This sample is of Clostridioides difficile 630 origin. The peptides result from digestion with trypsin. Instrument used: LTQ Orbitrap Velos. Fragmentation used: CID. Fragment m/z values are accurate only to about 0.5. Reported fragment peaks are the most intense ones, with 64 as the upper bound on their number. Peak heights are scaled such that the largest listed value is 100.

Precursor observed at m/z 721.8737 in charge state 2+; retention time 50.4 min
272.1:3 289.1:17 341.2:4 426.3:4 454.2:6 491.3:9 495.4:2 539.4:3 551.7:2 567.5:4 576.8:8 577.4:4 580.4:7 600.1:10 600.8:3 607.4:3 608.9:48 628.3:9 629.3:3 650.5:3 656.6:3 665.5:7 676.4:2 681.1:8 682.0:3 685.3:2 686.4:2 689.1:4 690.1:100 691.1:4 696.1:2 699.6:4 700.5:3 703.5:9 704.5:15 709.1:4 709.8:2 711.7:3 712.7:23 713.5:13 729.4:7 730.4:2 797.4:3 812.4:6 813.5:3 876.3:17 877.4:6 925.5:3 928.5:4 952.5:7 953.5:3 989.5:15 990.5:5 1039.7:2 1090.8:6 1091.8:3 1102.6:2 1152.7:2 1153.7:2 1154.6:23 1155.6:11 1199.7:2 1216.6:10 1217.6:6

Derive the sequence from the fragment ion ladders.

With a charge of 2+, the precursor at m/z 721.8737 amounts to 1441.733 Da as a neutral molecule.

Here is the y series, read from the C-terminus and starting from water plus a proton (19.018):
y2 289.1: +270.1 = maybe N + R; order not shown
y4 491.3: +202.2 = maybe A + M, or D + S, or T + T; order not shown
y5 628.3: +137.0 = H
y6 729.4: +101.1 = T
y7 876.3: +146.9 = a mass that would fit F, or M(+15.99)
y8 989.5: +113.2 = L/I
y9 1102.6: +113.1 = L/I
y ion 1216.6: +114.0 = a mass that would fit N, or G + G
Last y ion to MH+: 226.1 = maybe E + P, or L/I + L/I; order not shown

b series, N-terminal residue first, counted from a proton (1.007):
b ion 341.2: +340.2 = a gap, left open
b ion 454.2: +113.0 = L/I
b ion 567.5: +113.3 = L/I
b ion 952.5: +385.0 = a gap, left open
b ion 1039.7: +87.2 = S
b ion 1154.6: +114.9 = D
Step from the last b ion to MH+ less water: 270.1 = maybe N + R; order not shown

Partial sequence: [gap 226.1][gap 114.0]LL[gap 146.9]THSD[gap 270.1]. I and L are not distinguished.

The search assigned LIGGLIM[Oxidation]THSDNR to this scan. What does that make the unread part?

226.1 = LI (calculated 226.168)
114.0 = GG (calculated 114.043)
146.9 = M[Oxidation] (calculated 147.035)
270.1 = NR (calculated 270.144)
Calculated mass 1441.735 Da; observed 1441.733 Da.

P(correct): 99%
Fragment annotation: 272.1: y2-NH3, 289.1: y2, 341.2: b4, 426.3: a5, 454.2: b5, 491.3: y4, 539.4: a6, 567.5: b6, 608.9: y11++, 628.3: y5, 629.3: y5 isotope, 686.4: a7, 712.7: prec-H2O++, 729.4: y6, 730.4: y6 isotope, 797.4: b8-H2O, 876.3: y7, 877.4: y7 isotope, 952.5: b9, 953.5: b9 isotope, 989.5: y8, 990.5: y8 isotope, 1039.7: b10, 1102.6: y9, 1154.6: b11, 1155.6: b11 isotope, 1216.6: y11, 1217.6: y11 isotope